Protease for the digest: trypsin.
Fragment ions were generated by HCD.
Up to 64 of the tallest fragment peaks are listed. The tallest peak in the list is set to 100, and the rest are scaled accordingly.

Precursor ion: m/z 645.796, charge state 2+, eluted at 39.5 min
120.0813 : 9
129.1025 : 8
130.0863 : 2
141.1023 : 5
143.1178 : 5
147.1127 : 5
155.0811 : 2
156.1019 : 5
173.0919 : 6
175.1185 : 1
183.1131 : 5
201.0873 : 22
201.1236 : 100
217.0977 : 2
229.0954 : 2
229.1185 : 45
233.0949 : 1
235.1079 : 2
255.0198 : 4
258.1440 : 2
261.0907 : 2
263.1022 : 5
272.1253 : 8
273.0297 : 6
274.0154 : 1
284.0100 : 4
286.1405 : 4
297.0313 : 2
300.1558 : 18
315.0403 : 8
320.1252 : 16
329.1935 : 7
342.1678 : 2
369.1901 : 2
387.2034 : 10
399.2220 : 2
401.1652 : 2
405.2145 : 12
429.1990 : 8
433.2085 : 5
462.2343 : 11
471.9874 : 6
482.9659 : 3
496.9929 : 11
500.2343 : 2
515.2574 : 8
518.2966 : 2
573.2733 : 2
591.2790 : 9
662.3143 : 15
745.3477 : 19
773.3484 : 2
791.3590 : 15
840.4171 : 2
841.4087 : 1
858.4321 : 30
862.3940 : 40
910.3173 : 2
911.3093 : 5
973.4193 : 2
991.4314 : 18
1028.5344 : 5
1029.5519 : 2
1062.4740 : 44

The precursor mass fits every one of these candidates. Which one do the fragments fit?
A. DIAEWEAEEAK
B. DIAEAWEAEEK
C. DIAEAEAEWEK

DIAEAEAEWEK, listed as C. b and y ions matched: 7 for A, 9 for B and 12 for C.

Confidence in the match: near certain
Peak identities: 147.1127 = y1 | 462.2343 = y3 | 591.2790 = y4 | 662.3143 = y5 | 791.3590 = y6 | 862.3940 = y7 | 991.4314 = y8 | 1062.4740 = y9 | 229.1185 = b2 | 300.1558 = b3 | 429.1990 = b4 | 500.2343 = b5 | 129.1025 = y1-18 | 130.0863 = y1-17 | 258.1440 = y2-18 | 773.3484 = y6-18 | 973.4193 = y8-18 | 201.1236 = a2 | 173.0919 = int. AE-28 | 201.0873 = int. AE | 272.1253 = int. AEA | 401.1652 = int. AEAE